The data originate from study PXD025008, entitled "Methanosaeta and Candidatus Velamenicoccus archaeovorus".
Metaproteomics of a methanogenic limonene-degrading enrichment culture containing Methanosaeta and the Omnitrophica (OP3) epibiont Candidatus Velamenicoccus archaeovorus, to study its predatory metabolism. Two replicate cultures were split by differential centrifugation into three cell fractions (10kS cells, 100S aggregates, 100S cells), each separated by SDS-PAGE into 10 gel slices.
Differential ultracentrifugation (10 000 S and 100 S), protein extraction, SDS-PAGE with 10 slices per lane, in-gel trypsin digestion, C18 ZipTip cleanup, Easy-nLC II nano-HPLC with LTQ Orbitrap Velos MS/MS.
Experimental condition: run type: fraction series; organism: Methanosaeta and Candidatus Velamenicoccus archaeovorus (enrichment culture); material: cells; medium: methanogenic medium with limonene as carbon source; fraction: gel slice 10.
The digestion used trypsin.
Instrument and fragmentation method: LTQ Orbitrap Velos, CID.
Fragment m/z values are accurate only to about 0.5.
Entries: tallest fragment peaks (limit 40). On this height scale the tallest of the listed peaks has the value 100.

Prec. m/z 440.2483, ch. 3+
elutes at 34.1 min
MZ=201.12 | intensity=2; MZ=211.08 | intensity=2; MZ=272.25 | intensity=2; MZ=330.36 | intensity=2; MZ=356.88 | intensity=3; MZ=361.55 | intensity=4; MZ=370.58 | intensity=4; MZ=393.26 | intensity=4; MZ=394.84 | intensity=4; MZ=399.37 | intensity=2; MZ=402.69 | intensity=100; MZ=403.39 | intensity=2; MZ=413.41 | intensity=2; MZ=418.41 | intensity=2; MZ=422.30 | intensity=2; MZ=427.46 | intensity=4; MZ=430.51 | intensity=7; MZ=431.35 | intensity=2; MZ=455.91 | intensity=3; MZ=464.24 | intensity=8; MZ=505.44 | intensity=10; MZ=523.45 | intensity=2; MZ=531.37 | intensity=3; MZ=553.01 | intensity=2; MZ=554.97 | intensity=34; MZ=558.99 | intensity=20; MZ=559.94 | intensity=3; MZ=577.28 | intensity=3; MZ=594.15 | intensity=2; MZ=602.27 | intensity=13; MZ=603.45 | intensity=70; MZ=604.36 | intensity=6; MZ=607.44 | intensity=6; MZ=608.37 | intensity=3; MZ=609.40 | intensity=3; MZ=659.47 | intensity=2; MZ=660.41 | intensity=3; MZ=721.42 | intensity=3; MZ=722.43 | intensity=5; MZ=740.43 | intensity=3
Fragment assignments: 272.25 -> y2 | 531.37 -> y5 | 660.41 -> y6 | 455.91 -> y8²⁺ | 505.44 -> y9²⁺ | 554.97 -> y10²⁺ | 603.45 -> y11²⁺ | 402.69 -> y11³⁺ | 211.08 -> b2 | 659.47 -> b6 | 394.84 -> b7²⁺
Plausible peptides:
- IPVVLHEGAMPR (prob. 99%)
Modifications: none
Chemical formula: C59H99N17O15S
Theoretical neutral mass: 1317.7227 Da
Intensity explained: 65%
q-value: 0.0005
Observed mass: 1317.723 Da